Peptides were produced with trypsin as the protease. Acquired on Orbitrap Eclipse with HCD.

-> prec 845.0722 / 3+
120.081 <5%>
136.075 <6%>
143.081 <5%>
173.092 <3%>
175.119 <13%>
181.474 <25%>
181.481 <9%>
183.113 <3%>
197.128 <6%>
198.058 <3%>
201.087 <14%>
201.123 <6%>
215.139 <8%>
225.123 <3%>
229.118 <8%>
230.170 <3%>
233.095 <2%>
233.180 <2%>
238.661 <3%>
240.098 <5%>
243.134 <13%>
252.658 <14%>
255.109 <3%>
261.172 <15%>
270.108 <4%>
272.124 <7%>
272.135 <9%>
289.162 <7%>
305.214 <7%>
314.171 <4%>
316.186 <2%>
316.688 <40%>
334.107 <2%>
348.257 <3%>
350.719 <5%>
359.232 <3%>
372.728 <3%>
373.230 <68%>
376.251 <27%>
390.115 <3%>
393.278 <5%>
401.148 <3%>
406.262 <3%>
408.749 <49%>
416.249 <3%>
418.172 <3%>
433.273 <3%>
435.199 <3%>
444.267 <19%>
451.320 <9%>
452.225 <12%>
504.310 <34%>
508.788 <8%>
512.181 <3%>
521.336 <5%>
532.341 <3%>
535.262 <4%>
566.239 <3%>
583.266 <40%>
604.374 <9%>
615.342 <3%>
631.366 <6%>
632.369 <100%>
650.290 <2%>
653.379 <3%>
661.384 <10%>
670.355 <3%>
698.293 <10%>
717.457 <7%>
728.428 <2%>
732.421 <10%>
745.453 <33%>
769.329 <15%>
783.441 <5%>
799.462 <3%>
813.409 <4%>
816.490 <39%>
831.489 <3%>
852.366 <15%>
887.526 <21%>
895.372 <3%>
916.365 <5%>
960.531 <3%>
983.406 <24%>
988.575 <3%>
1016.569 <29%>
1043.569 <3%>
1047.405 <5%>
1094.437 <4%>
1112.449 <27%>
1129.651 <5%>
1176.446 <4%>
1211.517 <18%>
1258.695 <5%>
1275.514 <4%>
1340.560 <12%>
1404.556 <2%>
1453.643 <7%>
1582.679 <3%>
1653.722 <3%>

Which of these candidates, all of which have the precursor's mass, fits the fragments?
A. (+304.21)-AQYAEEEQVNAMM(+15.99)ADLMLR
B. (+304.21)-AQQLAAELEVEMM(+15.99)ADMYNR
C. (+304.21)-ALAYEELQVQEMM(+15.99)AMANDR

(B)

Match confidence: very likely
Explained peaks: 632.369 b3 | 583.266 y4 | 816.490 b5 | 504.310 b2 | 745.453 b4 | 1016.569 b7 | 376.251 b1 | 1112.449 y9-CH4SO | 983.406 y8-CH4SO | 887.526 b6 | 1211.517 y10-CH4SO | 852.366 y7-CH4SO | 769.329 y6 | 201.087 int. AE | 243.134 int. EL | 175.119 y1 | 1340.560 y11-CH4SO | 452.225 y3 | 698.293 y5 | 604.374 a3 | 272.135 y2-NH3 | 229.118 int. EV | 215.139 int. EL-CO | 289.162 y2 | 272.124 int. AAE | 717.457 a4 | 1453.643 y12-CH4SO | 305.214 whole tag | 136.075 imm. Y | 201.123 int. EV-CO | 1258.695 b9 | 143.081 int. AA | 1047.405 y8 | 916.365 y7 | 1129.651 b8 | 1176.446 y9 | 1275.514 y10 | 314.171 int. AEL | 225.123 int. EL-H2O | 1582.679 y13-CH4SO | 435.199 y3-NH3 | 988.575 a7 | 1653.722 y14-CH4SO | 566.239 y4-NH3 | 799.462 b5-NH3 | 348.257 a1 | 615.342 b3-NH3 | 173.092 int. AE-CO | 334.107 int. M(+15.99)AD | 728.428 b4-NH3 | 1404.556 y11